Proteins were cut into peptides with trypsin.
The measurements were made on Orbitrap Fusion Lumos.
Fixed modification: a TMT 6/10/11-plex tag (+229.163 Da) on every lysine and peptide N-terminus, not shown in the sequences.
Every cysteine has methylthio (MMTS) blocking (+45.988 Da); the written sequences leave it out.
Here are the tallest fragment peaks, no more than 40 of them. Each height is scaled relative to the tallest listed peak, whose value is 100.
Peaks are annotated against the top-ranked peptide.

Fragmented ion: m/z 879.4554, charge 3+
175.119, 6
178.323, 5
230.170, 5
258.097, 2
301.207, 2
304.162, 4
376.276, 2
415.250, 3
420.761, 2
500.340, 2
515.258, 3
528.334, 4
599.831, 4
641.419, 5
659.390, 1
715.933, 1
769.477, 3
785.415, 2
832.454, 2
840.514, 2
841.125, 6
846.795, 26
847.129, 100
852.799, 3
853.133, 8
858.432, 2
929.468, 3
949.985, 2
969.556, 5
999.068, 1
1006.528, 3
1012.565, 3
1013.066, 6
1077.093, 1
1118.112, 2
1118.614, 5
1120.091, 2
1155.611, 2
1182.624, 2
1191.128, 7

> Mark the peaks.
175.119 y1 | 304.162 y2 | 301.207 b1 | 415.250 b2 | 528.334 b3 | 641.419 b4 | 769.477 b5 | 840.514 b6 | 969.556 b7 | 1012.565 b16(2+) | 515.258 y4-98 | 858.432 y7-98 | 929.468 y8-98 | 599.831 y10-98(2+) | 785.415 y13-98(2+) | 1118.112 b18-98(2+) | 1182.624 b19-98(2+) | 500.340 a3 | 846.795 prec-98(3+) | 230.170 whole tag | 1013.066 b16(2+) 13C | 1118.614 b18-98(2+) 13C

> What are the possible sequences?
ANLLQAEIEELRATLEQT(+79.97)ER
Conf.: 0.95